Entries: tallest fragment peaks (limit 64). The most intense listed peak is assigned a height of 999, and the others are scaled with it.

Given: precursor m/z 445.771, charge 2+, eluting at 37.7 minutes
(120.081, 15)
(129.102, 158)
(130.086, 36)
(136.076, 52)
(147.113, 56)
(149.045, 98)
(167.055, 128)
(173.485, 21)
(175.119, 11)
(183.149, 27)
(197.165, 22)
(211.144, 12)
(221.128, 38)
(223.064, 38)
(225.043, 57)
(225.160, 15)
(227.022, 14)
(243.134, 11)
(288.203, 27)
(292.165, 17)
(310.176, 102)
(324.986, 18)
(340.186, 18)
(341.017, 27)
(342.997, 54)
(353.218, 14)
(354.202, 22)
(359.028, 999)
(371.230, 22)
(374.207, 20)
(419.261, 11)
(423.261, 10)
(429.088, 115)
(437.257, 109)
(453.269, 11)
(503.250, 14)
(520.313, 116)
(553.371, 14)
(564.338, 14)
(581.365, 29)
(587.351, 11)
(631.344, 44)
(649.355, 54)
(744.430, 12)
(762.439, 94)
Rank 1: KLEPIYK
Confidence: secure, 99%
PTMs: none
Formula: C43H71N9O11
Theoretical neutral mass: 889.5273 Da
Share of listed intensity explained: 38%
Backbone bonds with an ion: 6 of 6
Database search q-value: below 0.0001
Protein match: Protein disulfide-isomerase (PDI, O48949)
Location: 428-434
Measured neutral mass: 889.527 Da
Residues whose order the peaks leave open: none
Fragment assignments:
m/z 129.102: y1-H2O
m/z 130.086: y1-NH3
m/z 136.076: immonium Y
m/z 147.113: y1
m/z 225.160: b2-NH3
m/z 292.165: y2-H2O
m/z 310.176: y2
m/z 340.186: internal LEP
m/z 353.218: b3-H2O
m/z 354.202: b3-NH3
m/z 371.230: b3
m/z 374.207: internal PIY
m/z 423.261: y3
m/z 437.257: precursor-NH3(2+)
m/z 453.269: internal LEPI
m/z 503.250: internal EPIY
m/z 520.313: y4
m/z 553.371: a5
m/z 564.338: b5-NH3
m/z 581.365: b5
m/z 631.344: y5-H2O
m/z 649.355: y5
m/z 744.430: b6
m/z 762.439: y6

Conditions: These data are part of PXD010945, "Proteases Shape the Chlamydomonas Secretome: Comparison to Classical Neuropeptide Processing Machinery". This sample is of Chlamydomonas reinhardtii origin. Experimental condition: material: soluble secretome of mating gametes; extract: SDS-PAGE gel slice, tryptic digest. Digestion enzyme: trypsin. The mass spectrometer used for acquisition was Orbitrap Fusion.